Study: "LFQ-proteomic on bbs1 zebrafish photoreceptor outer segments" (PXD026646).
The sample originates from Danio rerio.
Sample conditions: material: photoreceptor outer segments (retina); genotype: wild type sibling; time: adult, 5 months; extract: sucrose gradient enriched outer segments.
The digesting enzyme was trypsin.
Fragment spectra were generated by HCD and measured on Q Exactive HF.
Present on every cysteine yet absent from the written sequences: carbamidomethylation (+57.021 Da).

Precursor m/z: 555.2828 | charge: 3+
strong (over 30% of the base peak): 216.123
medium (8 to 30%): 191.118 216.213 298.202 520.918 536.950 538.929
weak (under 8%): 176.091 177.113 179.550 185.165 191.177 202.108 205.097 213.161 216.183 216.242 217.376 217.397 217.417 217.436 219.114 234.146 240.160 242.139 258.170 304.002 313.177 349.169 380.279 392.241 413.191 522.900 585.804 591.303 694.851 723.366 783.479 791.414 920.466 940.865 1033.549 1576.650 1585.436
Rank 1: AFGFAHLESLLEDSK - very strong, 99%
Elemental formula: C76H114N18O24 | Mass error: +0.7 ppm | Bond coverage: 9 of 14 | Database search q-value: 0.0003 | Protein: Ubiquitin thioesterase (otub1b, F6P1A9) | Position in protein: 90-104 | Species: Danio rerio | Observed mass: 1662.827 Da | Order taken from the database: A1-F2, F4-A5, S9-L10, L11-E12, S14-K15
Fragment annotation: 191.118: a2, 219.114: b2, 234.146: y2, 349.169: y3, 585.804: y10(2+), 591.303: y5, 694.851: y12(2+), 723.366: y13(2+), 791.414: y7, 920.466: y8, 1033.549: y9